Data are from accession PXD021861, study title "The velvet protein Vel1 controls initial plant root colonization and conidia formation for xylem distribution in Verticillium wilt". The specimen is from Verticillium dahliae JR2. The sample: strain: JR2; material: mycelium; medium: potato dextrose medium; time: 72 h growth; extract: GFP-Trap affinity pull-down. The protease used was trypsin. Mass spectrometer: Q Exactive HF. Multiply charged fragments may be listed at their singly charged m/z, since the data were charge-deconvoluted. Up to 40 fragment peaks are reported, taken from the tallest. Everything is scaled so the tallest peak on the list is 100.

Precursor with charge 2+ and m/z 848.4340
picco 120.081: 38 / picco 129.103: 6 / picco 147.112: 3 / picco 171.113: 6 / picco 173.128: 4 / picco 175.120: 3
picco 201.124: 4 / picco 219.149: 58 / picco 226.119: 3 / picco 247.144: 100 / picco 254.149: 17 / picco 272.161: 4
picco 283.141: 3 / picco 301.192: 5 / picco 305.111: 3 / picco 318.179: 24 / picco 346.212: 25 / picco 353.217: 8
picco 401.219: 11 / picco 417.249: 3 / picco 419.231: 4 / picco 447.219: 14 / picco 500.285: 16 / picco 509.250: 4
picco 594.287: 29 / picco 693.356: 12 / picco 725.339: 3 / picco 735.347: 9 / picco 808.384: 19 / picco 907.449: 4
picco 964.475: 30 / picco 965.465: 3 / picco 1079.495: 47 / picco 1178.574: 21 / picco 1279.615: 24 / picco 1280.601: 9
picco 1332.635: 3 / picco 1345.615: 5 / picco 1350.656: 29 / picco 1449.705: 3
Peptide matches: {"VFVATVDGVDVFEGNK": 0.99}
Theoretical neutral mass: 1694.8516 Da
Error: +1.1 ppm
Bonds covered: 13 of 15
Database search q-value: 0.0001
Observed mass: 1694.853 Da
Order taken from the database: V1-F2, G14-N15
Identified fragments:
- 120.081: imm. F
- 129.103: y1-H2O
- 147.112: y1
- 171.113: int(VA)
- 173.128: int(TV-CO)
- 201.124: int(TV)
- 219.149: a2
- 247.144: b2
- 254.149: int(VAT-H2O)
- 272.161: int(VAT)
- 318.179: y3
- 346.212: b3
- 417.249: b4
- 419.231: int(FVAT)
- 447.219: y4
- 500.285: b5-H2O
- 594.287: y5
- 693.356: y6
- 808.384: y7
- 907.449: y8
- 964.475: y9
- 1079.495: y10
- 1178.574: y11
- 1279.615: y12
- 1332.635: y13-H2O
- 1350.656: y13
- 1449.705: y14